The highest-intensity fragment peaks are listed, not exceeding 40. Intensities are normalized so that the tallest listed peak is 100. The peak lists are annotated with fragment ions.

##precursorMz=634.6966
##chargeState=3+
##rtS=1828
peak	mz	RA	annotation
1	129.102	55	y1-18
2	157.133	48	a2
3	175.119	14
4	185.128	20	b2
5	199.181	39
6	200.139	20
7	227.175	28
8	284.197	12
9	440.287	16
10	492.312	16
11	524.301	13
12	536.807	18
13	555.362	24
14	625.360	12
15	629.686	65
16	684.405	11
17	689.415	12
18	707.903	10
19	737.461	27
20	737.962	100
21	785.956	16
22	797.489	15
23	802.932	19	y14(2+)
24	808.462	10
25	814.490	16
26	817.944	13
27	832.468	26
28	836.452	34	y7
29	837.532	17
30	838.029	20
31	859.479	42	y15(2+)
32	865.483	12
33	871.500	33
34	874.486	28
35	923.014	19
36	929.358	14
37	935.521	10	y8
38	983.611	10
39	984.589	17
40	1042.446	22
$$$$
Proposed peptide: AIIDKVAQQVFEEKGVK (good, 90%)
PTMs: none
Cleavages seen: 4 of 16
Organism: Akkermansia muciniphila
Stretches of unproven order: A1-I2, D4-Q9, F11-K17

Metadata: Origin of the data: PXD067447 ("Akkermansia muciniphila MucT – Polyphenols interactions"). organism=Akkermansia muciniphila ATCC BAA-835. Digest: trypsin. The instrument was Orbitrap Exploris 480, and the fragmentation method was HCD.